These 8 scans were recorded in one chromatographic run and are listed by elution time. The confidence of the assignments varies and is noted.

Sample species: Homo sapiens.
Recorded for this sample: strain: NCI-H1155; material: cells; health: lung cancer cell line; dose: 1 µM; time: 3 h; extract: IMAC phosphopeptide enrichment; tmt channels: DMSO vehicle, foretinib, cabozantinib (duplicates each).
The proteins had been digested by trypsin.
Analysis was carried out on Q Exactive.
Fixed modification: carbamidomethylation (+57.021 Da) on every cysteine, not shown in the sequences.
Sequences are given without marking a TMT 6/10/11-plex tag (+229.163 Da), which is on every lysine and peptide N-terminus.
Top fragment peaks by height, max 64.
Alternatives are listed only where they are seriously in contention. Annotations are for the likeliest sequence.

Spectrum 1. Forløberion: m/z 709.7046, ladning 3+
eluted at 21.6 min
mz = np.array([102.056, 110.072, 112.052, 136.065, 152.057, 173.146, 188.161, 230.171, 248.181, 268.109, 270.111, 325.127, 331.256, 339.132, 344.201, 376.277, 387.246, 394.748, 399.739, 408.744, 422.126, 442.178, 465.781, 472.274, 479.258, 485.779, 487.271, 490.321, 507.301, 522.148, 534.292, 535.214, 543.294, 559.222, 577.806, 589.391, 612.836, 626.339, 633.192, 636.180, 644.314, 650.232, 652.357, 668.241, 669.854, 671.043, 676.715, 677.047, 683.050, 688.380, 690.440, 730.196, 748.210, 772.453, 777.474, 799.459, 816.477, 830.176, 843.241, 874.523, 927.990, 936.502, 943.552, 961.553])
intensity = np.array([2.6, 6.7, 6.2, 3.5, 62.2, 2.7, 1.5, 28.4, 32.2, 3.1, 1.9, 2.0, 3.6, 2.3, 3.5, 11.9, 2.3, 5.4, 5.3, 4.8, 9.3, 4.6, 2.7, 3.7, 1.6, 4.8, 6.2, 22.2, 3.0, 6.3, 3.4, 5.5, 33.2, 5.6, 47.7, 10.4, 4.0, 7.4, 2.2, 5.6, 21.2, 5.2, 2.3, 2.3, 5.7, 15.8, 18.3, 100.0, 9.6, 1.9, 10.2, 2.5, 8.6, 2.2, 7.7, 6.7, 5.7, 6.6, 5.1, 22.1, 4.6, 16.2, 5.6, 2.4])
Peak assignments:
mz,ion
376.277,y1 +K
490.321,y2 +N
589.391,y3 +V
690.440,y4 +T
777.474,y5 +S
874.523,y6 +P
816.477,b5
408.744,b5++
485.779,b7++ +PG
543.294,b8++ +D
943.552,y7-H3PO4
472.274,y7-H3PO4++
799.459,b5-NH3
399.739,b5-H2O++
534.292,b8-H2O++
577.806,b9-H3PO4++
626.339,b10-H3PO4++
669.854,b11-H3PO4++
676.715,parent-H3PO4+++
270.111,internal PGD
102.056,immonium E
230.171,whole tag
677.047,parent-H3PO4+++ M+1
Possible peptides:
  LRESTPGDS(ph)PSTVNK at M+1 | 0.99
Matched intensity: 55% | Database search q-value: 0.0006 | Taxon: Homo sapiens

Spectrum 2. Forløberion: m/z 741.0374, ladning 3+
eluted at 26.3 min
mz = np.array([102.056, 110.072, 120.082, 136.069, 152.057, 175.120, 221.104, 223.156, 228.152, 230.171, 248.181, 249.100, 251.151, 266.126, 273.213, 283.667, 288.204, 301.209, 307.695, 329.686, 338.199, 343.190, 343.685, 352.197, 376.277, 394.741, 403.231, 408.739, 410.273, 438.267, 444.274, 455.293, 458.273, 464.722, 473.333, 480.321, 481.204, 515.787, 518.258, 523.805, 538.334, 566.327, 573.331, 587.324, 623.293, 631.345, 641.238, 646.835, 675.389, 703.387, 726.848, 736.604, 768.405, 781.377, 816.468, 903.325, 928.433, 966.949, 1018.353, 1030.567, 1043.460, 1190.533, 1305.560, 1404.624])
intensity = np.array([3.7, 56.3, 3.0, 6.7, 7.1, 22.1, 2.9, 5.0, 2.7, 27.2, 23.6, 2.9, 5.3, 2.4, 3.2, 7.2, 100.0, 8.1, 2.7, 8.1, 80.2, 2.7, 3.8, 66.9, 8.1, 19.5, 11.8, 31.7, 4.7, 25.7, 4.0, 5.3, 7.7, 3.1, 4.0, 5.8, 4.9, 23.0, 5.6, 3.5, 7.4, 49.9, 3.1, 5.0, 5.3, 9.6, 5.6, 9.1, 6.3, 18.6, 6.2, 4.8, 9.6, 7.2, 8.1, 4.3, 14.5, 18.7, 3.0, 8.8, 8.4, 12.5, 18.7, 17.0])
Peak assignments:
mz,ion
175.120,y1 +R
288.204,y2 +I
403.231,y3 +D
518.258,y4 +D
631.345,y5 +L
768.405,y6 +H
928.433,y7 +C
464.722,y7++
1043.460,y8 +D
1190.533,y9 +F
1305.560,y10 +D
1404.624,y11 +V
301.209,b1 +A
438.267,b2 +H
566.327,b3 +Q
283.667,b3++
703.387,b4 +H
352.197,b4++
816.468,b5 +L
408.739,b5++
458.273,b6++ +V
1030.567,b7 +D
515.787,b7++
646.835,b9++ +FD
726.848,b10++ +C
966.949,b14++
343.190,b4-H2O++
343.685,b4-NH3++
273.213,a1
410.273,a2
538.334,a3
675.389,a4
223.156,internal HL-CO
251.151,internal HL
266.126,internal HQ
481.204,internal HLDD
110.072,immonium H
120.082,immonium F
230.171,whole tag
Possible peptides:
  AHQHLVDFDCHLDDIR at M+1 | 0.99
Matched intensity: 74% | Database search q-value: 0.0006 | Taxon: Homo sapiens

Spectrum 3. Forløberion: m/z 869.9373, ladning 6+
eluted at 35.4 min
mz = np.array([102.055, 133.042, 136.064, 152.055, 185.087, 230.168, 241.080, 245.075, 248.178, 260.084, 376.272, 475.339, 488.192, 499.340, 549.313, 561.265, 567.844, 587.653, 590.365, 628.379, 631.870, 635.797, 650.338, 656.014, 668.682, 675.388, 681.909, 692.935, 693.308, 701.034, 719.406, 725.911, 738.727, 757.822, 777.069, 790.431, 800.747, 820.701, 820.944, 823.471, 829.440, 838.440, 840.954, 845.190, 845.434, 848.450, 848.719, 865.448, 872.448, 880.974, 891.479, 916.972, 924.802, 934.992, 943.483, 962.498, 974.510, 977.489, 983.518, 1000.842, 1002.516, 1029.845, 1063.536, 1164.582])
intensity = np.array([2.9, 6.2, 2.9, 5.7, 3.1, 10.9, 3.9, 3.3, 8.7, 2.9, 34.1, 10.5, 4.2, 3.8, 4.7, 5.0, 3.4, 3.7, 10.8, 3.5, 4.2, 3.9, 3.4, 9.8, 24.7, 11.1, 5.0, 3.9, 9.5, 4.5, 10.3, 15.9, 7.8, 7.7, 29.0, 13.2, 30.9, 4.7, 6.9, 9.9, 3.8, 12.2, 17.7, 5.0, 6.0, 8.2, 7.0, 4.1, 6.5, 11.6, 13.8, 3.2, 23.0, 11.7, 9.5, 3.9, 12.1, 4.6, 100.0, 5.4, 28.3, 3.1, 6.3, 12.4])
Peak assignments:
mz,ion
376.272,y1 +K
567.844,y6++
631.870,y7++ +Q
675.388,y8++ +S
725.911,y9++ +T
790.431,y10++ +E
840.954,y11++ +T
891.479,y12++ +T
934.992,y13++ +S
983.518,y14++ +P
656.014,y14+++
1063.536,y15++ +C
561.265,b3 +SED
681.909,b6++ +SKK
823.471,b9++ +PAD
549.313,b9+++
880.974,b10++ +D
587.653,b10+++
1002.516,b12++ +QD
668.682,b12+++
701.034,b13+++ +P
738.727,b14+++ +I
777.069,b15+++ +D
800.747,b16+++ +A
838.440,b17+++ +L
924.802,b20+++ +SGD
962.498,b21+++ +L
1000.842,b22+++ +D
1029.845,b23+++ +S
974.510,y14-H2O++
245.075,internal ED
260.084,internal SGD
102.055,immonium E
133.042,immonium C(cam)
230.168,whole tag
Possible peptides:
  SEDSKKPADDQDPIDALSGDLDSCPSTTETSQNTAKDK at M+2 | 0.98
Matched intensity: 73% | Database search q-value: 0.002 | Taxon: Homo sapiens

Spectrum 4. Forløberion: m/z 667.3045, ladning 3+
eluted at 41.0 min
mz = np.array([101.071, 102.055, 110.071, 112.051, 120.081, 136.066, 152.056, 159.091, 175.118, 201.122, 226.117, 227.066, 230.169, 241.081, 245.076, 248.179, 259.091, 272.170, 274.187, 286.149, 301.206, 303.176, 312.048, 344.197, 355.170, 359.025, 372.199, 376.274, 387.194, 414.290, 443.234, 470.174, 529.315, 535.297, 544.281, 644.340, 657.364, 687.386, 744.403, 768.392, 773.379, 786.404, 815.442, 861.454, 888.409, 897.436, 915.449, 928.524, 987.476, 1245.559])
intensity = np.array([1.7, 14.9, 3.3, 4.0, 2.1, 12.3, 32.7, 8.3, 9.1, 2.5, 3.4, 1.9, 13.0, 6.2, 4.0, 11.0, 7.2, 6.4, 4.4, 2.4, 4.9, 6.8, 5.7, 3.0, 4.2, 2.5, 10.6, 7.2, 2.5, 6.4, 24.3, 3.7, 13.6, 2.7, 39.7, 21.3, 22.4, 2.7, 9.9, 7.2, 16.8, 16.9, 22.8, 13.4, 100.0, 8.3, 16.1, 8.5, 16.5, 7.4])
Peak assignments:
mz,ion
175.118,y1 +R
303.176,y2 +Q
470.174,y3 +S(ph)
301.206,b1 +A
414.290,b2 +L
529.315,b3 +D
644.340,b4 +D
773.379,b5 +E
888.409,b6 +D
987.476,b7 +V
1245.559,b9 +EE
286.149,y2-NH3
372.199,y3-H3PO4
443.234,y4-H3PO4
544.281,y5-H3PO4
657.364,y6-H3PO4
786.404,y7-H3PO4
915.449,y8-H3PO4
227.066,internal DE-H2O
241.081,internal EE-H2O
245.076,internal DE
259.091,internal EE
101.071,immonium Q
102.055,immonium E
230.169,whole tag
Possible peptides:
  ALDDEDVEELTAS(ph)QR | 0.99
Matched intensity: 67% | Taxon: Homo sapiens | Cleavage: one end was not made by the enzyme

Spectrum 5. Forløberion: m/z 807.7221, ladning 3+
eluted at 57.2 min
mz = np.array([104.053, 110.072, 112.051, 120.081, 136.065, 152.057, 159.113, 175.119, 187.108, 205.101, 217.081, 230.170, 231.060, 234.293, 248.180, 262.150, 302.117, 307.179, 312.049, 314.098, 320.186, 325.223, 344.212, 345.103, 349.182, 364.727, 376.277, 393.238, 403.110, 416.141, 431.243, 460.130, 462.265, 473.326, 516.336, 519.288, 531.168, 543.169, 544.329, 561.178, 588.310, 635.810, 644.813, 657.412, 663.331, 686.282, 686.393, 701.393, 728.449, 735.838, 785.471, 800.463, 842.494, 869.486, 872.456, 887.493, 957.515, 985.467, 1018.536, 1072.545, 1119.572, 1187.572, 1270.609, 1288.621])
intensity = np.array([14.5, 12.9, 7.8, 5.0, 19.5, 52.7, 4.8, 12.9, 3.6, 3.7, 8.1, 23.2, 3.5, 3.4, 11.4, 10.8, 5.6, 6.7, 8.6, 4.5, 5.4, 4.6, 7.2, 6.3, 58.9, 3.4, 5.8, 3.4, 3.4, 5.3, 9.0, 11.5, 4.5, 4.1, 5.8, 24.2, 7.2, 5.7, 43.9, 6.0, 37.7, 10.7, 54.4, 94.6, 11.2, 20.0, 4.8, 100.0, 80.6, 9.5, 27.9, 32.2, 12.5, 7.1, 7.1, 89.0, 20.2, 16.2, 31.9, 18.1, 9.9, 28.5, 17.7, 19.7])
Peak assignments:
mz,ion
175.119,y1 +R
262.150,y2 +S
349.182,y3 +S
462.265,y4 +I
519.288,y5 +G
686.282,y6 +S(ph)
985.467,y9 +SVI
344.212,b1 +N
431.243,b2 +S
544.329,b3 +L
657.412,b4 +L
728.449,b5 +A
785.471,b6 +G
842.494,b7 +G
957.515,b8 +D
1072.545,b9 +D
1187.572,b10 +D
1288.621,b11 +T
588.310,y6-H3PO4
701.393,y7-H3PO4
800.463,y8-H3PO4
887.493,y9-H3PO4
1270.609,b11-H2O
516.336,a3
159.113,internal SV-CO
187.108,internal SV
217.081,internal DT
231.060,internal DD
345.103,internal GGDD
403.110,internal GDDD
104.053,immonium M
230.170,whole tag
Possible peptides:
  NSLLAGGDDDTM(ox)SVIS(ph)GISSR at M+1 | 0.99
Matched intensity: 71% | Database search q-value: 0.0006 | Taxon: Homo sapiens

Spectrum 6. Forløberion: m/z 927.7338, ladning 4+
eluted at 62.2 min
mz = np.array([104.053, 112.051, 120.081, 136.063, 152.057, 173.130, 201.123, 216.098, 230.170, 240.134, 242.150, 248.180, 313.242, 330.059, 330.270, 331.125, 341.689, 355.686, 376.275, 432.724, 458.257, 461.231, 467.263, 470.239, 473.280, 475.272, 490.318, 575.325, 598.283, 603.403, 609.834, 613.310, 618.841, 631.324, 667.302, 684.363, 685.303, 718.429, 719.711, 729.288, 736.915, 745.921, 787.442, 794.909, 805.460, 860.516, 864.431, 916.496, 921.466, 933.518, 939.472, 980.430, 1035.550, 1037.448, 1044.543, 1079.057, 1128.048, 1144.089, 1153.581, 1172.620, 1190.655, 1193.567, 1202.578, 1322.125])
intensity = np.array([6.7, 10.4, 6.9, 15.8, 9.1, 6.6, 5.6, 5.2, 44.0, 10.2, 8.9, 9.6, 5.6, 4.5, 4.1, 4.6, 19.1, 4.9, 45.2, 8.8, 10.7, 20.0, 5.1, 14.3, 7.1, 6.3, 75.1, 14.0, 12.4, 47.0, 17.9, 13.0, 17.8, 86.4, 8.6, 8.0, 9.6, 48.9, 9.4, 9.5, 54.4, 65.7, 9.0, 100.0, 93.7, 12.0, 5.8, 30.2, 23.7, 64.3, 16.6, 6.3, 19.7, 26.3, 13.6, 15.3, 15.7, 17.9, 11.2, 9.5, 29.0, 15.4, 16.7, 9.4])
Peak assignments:
mz,ion
376.275,y1 +K
490.318,y2 +N
603.403,y3 +L
718.429,y4 +D
805.460,y5 +S
933.518,y6 +Q
467.263,y6++
1190.655,y9 +GSL
475.272,b3 +TGS
980.430,b8
1037.448,b9 +G
794.909,b12++ +PPK
1202.578,b20++
787.442,y5-H2O
916.496,y6-NH3
458.257,y6-H2O++
631.324,b5-H3PO4
939.472,b9-H3PO4
745.921,b12-H3PO4++
1128.048,b19-H2O++
1193.567,b20-H2O++
201.123,internal SL
216.098,internal SQ
242.150,internal QL
331.125,internal QSD
598.283,internal PGSQLD
104.053,immonium M
230.170,whole tag
Possible peptides:
  TGSSS(ph)PPGGPPKPGSQLDSMLGSLQSDLNK at M+1 | 0.55
  TGSS(ph)SPPGGPPKPGSQLDSMLGSLQSDLNK at M+1 | 0.30
Taxon: Homo sapiens

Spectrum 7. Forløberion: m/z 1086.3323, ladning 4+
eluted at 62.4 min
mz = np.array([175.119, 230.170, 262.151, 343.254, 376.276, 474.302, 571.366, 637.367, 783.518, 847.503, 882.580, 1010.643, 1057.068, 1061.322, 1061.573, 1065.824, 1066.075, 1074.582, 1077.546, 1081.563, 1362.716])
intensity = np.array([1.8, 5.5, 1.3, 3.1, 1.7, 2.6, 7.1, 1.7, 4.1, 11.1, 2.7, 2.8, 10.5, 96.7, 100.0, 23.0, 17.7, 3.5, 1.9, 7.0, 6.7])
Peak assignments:
mz,ion
175.119,y1 +R
262.151,y2 +S
474.302,y4 +LV
637.367,y5 +Y
847.503,y7 +PL
343.254,b1 +L
571.366,b3 +LD
783.518,b5 +LV
882.580,b6 +V
1010.643,b7 +Q
1074.582,b17++
1066.075,b17-NH3++
1081.563,parent-NH3++++
230.170,whole tag
Possible peptides:
  LLDLVVQPVPRPSQCSEFIQQSSMKS(ph)PLYLVSR at M+2 | 0.60
  LLDLVVQPVPRPSQCSEFIQQSS(ph)MKSPLYLVSR at M+2 | 0.10
  LLDLVVQPVPRPSQCSEFIQQS(ph)SMKSPLYLVSR at M+2 | 0.10

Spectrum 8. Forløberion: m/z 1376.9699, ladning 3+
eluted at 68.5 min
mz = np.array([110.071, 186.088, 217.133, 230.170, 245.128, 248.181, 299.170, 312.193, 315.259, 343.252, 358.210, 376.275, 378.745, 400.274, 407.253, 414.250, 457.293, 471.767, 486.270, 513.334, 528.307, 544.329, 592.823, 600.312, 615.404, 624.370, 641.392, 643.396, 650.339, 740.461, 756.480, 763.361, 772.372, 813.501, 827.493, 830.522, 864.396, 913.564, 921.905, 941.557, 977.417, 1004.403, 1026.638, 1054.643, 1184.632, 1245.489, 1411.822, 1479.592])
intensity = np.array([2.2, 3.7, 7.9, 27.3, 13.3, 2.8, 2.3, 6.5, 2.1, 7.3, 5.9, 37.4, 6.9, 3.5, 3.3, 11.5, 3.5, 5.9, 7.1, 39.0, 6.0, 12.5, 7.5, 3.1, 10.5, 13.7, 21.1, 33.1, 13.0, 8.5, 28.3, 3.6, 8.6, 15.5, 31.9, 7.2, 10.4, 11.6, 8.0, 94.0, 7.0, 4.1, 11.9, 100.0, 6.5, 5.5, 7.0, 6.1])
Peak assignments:
mz,ion
376.275,y1 +K
513.334,y2 +H
641.392,y3 +Q
740.461,y4 +V
827.493,y5 +S
414.250,y5++
471.767,y6++ +D
528.307,y7++ +L
592.823,y8++ +E
650.339,y9++ +D
772.372,y11++ +ED
343.252,b1 +L
400.274,b2 +G
457.293,b3 +G
544.329,b4 +S
643.396,b5 +V
756.480,b6 +L
813.501,b7 +G
941.557,b8 +Q
1054.643,b9 +I
624.370,y3-NH3
763.361,y11-H2O++
864.396,y13-H3PO4++
921.905,y14-H3PO4++
1479.592,y22-H2O++
315.259,a1
615.404,a5
913.564,a8
186.088,internal GQ
217.133,internal PF-CO
245.128,internal PF
299.170,internal LGQ
358.210,internal IPF
486.270,internal QIPF
600.312,internal PFLQN
110.071,immonium H
230.170,whole tag
Possible peptides:
  LGGSVLGQIPFLQNCEDEDS(ph)DEDDELDSVQHK at M+2 | 0.85
  LGGSVLGQIPFLQN(deam)CEDEDS(ph)DEDDELDSVQHK at M+1 | 0.10
Matched intensity: 90% | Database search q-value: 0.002 | Taxon: Homo sapiens